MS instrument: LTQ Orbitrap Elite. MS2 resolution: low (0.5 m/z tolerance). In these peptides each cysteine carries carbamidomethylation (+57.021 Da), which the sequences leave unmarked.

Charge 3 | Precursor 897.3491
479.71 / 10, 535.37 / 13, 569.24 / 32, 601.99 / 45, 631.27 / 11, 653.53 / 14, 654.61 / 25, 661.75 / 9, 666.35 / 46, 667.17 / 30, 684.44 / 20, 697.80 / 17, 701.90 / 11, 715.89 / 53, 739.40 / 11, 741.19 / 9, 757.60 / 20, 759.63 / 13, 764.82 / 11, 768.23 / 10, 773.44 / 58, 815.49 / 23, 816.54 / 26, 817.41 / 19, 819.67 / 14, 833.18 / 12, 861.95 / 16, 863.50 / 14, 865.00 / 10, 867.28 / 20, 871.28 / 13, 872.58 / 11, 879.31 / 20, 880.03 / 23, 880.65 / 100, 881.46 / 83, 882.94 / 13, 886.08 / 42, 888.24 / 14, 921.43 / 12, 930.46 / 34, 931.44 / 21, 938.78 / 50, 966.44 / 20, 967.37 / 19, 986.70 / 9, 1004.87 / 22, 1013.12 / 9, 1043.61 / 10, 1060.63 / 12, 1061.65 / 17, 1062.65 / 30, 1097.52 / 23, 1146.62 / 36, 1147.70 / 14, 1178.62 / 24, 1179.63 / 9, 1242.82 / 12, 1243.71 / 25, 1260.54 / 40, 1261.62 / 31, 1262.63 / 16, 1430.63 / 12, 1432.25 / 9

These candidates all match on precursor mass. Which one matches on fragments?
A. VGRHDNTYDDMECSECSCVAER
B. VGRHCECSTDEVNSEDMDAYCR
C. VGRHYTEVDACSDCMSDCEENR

B. Series b and y, matched ions: 4 for A, 17 for B and 2 for C.

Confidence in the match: confident, 99%
Matched peaks: y4 569.24 | y5 684.44 | y6 815.49 | y7 930.46 | y9 1146.62 | y10 1260.54 | b6 739.40 | b10(2+) 601.99 | b11(2+) 666.35 | b12 1430.63 | b12(2+) 715.89 | b14(2+) 816.54 | b16(2+) 938.78 | b18(2+) 1061.65 | b20(2+) 1178.62 | y7+i 931.44 | y9+i 1147.70 | y10+i 1261.62